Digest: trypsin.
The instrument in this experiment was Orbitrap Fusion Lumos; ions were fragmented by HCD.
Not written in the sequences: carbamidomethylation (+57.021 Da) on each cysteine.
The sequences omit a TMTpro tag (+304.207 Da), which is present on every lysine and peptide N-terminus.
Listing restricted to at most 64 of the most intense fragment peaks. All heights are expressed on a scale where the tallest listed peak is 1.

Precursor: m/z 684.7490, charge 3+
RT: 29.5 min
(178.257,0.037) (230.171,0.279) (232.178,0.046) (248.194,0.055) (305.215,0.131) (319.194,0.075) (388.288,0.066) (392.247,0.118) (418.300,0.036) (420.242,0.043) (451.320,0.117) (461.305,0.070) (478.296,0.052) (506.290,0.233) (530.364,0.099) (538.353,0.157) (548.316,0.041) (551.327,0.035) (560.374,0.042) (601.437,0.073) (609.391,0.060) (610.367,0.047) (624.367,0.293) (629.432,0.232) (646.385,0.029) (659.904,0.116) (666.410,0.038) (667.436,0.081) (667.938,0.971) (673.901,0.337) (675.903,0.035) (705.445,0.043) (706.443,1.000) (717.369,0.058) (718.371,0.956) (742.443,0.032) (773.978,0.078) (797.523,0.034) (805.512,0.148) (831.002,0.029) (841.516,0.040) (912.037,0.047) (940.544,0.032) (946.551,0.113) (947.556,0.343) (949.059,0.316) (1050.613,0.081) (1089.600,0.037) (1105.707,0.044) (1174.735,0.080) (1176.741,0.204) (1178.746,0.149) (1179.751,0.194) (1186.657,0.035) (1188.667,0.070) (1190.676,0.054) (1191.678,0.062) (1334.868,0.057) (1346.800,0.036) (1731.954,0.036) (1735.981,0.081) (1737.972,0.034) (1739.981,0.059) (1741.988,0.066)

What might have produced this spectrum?
  SNPDPKVPASK: 0.99

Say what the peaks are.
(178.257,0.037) [none] (230.171,0.279) [none] (232.178,0.046) [none] (248.194,0.055) [none] (305.215,0.131) [tag ion] (319.194,0.075) [none] (388.288,0.066) [none] (392.247,0.118) [b1] (418.300,0.036) [none] (420.242,0.043) [none] (451.320,0.117) [y1] (461.305,0.070) [none] (478.296,0.052) [a2] (506.290,0.233) [b2] (530.364,0.099) [PK internal] (538.353,0.157) [y2] (548.316,0.041) [none] (551.327,0.035) [none] (560.374,0.042) [none] (601.437,0.073) [none] (609.391,0.060) [y3] (610.367,0.047) [none] (624.367,0.293) [b6^2] (629.432,0.232) [PKV internal] (646.385,0.029) [none] (659.904,0.116) [none] (666.410,0.038) [none] (667.436,0.081) [none] (667.938,0.971) [y7^2] (673.901,0.337) [b7^2] (675.903,0.035) [none] (705.445,0.043) [none] (706.443,1.000) [y4] (717.369,0.058) [none] (718.371,0.956) [b4] (742.443,0.032) [PDPK internal] (773.978,0.078) [y9^2] (797.523,0.034) [PKVPA internal] (805.512,0.148) [y5] (831.002,0.029) [y10^2] (841.516,0.040) [PDPKV internal] (912.037,0.047) [none] (940.544,0.032) [none] (946.551,0.113) [none] (947.556,0.343) [none] (949.059,0.316) [none] (1050.613,0.081) [none] (1089.600,0.037) [none] (1105.707,0.044) [none] (1174.735,0.080) [none] (1176.741,0.204) [none] (1178.746,0.149) [none] (1179.751,0.194) [none] (1186.657,0.035) [none] (1188.667,0.070) [none] (1190.676,0.054) [none] (1191.678,0.062) [none] (1334.868,0.057) [y7] (1346.800,0.036) [b7] (1731.954,0.036) [none] (1735.981,0.081) [none] (1737.972,0.034) [none] (1739.981,0.059) [none] (1741.988,0.066) [none]

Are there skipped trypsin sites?
The missed-cleavage count is 1, with no cut after K6.

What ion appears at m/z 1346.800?
At m/z 1346.800 the ion is b7, which denotes the first 7 residues (SNPDPKV), charge 1+.